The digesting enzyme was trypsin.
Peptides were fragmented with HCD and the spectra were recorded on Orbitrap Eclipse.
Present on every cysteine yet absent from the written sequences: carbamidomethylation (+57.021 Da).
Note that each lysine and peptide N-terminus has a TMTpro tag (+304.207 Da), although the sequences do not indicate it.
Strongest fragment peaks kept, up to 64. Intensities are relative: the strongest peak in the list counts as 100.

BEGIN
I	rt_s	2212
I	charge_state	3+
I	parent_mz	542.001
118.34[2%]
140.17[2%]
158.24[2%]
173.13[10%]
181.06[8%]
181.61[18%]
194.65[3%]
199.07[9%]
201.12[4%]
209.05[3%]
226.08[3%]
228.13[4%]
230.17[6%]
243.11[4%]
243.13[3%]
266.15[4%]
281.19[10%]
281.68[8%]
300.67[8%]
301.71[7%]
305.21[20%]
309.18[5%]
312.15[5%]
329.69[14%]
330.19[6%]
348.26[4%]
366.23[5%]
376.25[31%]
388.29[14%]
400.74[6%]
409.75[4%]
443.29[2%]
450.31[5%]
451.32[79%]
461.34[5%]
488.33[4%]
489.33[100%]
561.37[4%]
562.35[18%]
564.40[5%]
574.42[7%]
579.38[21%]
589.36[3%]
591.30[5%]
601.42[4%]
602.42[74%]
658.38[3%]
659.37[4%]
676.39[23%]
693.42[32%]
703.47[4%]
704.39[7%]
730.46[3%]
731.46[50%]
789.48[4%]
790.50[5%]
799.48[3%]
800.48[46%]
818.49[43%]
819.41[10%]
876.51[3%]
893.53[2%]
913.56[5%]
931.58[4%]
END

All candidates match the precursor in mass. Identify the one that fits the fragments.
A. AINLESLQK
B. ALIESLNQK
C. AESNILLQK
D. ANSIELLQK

B: ALIESLNQK. Count of matched b and y ions: 4 for A, 10 for B, 3 for C and 3 for D.

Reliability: 0.99
Marked peaks:
int SL-CO 173.13
int SL 201.12
int LN 228.13
int NQ 243.11
int IE 243.13
y(2)-NH3²⁺ 281.68
whole tag 305.21
a(1) 348.26
b(1) 376.25
y(1) 451.32
a(2) 461.34
b(2) 489.33
y(2)-H2O 561.37
y(2)-NH3 562.35
a(3) 574.42
y(2) 579.38
b(3) 602.42
y(3)-NH3 676.39
y(3) 693.42
a(4) 703.47
b(4) 731.46
y(4)-NH3 789.48
a(5) 790.50
b(5)-H2O 800.48
b(5) 818.49
y(5)-NH3 876.51
y(5) 893.53
b(6)-H2O 913.56
b(6) 931.58